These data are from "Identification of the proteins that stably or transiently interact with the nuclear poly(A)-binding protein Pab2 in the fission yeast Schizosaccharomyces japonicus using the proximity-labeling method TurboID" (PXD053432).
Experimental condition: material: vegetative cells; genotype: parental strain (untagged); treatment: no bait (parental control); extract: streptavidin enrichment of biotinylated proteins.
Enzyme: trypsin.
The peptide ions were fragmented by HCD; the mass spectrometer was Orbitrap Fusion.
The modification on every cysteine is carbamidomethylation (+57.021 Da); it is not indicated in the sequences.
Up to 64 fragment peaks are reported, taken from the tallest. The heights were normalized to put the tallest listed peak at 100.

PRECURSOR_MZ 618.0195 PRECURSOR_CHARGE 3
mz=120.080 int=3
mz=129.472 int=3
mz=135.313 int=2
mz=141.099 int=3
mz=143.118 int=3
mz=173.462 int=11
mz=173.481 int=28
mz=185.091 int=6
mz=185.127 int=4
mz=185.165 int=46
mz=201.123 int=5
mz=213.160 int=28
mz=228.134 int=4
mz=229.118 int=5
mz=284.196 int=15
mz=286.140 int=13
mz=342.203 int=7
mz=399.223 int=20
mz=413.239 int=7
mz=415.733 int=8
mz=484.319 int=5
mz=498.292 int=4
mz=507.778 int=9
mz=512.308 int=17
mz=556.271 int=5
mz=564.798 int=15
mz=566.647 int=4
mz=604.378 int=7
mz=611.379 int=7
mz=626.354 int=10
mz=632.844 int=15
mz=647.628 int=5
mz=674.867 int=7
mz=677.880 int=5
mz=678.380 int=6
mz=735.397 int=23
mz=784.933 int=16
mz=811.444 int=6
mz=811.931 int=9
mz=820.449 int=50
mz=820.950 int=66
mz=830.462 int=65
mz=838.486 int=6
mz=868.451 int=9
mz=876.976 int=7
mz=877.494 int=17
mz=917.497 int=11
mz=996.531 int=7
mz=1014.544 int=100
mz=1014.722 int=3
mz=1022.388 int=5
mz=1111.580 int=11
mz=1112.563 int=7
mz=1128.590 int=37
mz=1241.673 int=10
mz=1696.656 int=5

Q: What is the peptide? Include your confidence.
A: VLAVDLLNPSPESELKK [99%]

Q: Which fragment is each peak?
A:
  830.462 y7
  415.733 y7^2
  917.497 y8
  1014.544 y9
  507.778 y9^2
  1128.590 y10
  564.798 y10^2
  1241.673 y11
  677.880 y12^2
  735.397 y13^2
  784.933 y14^2
  820.449 y15^2
  213.160 b2
  284.196 b3
  498.292 b5
  611.379 b6
  996.531 y9-H2O
  811.444 y15-H2O^2
  811.931 y15-NH3^2
  185.165 a2
  185.091 internal PS
  185.127 internal LA
  201.123 internal DL-CO
  228.134 internal LN
  229.118 internal DL
  286.140 internal AVD
  342.203 internal DLL
  399.223 internal LAVD
  678.380 y12^2 isotope
  820.950 y15^2 isotope

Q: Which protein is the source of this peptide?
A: 40S ribosomal protein S27 (rps27b, B6K8C0), residues 2 to 18.

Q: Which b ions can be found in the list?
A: b2, b3, b5 and b6.

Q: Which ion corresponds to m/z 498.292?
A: m/z 498.292 is assigned as b5, that is, the first 5 residues (VLAVD), charge 1+.

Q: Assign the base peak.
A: For m/z 1014.544, the assignment is y9: the last 9 residues (PSPESELKK), charge 1+.